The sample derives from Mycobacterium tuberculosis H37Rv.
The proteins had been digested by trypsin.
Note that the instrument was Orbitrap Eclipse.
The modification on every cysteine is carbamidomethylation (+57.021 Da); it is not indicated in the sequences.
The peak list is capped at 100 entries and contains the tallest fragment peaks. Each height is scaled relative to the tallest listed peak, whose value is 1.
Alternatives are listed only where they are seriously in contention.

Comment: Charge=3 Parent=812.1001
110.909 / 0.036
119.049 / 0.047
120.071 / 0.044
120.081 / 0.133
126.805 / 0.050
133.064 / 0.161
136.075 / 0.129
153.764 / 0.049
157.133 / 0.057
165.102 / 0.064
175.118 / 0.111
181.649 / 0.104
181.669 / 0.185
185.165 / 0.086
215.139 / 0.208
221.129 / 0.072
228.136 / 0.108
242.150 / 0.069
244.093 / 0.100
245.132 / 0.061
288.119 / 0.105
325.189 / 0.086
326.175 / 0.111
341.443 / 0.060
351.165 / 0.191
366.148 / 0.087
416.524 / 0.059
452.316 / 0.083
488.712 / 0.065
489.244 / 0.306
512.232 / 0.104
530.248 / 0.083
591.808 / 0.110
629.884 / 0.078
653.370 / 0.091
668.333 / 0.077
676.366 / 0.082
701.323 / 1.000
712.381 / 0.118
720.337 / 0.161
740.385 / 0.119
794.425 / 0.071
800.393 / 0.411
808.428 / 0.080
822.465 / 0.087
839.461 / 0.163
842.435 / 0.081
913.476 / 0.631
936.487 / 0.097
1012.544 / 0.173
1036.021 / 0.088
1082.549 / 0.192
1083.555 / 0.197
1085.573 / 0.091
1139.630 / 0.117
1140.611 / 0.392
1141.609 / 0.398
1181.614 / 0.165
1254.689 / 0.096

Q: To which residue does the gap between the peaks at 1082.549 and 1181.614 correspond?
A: The observed gap, 99.065, agrees with the residue mass of valine (V), 99.068.

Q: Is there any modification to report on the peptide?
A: No, none.

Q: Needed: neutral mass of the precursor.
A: Take the m/z, subtract 1.00728, multiply what remains by 3, and you get 2433.278 Da.

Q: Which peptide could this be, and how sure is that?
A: ELTADPLVDQVIGAVIVPDQGER
Conf.: firm

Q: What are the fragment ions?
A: [(175.12, "y1"), (215.14, "a2"), (228.14, "internal QV"), (242.15, "internal IGA"), (244.09, "internal DQ"), (288.12, "internal TAD"), (326.18, "b3-H2O"), (351.17, "y6++"), (489.24, "y4"), (512.23, "b5-H2O"), (530.25, "b5"), (701.32, "y6"), (740.39, "b7"), (800.39, "y7"), (839.46, "b8"), (913.48, "y8"), (1012.54, "y9"), (1082.55, "b10"), (1083.56, "b10 iso1"), (1140.61, "y11"), (1141.61, "y11 iso1"), (1181.61, "b11")]

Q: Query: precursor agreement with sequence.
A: Theory gives m/z 812.0990; the error is then +1.4 ppm.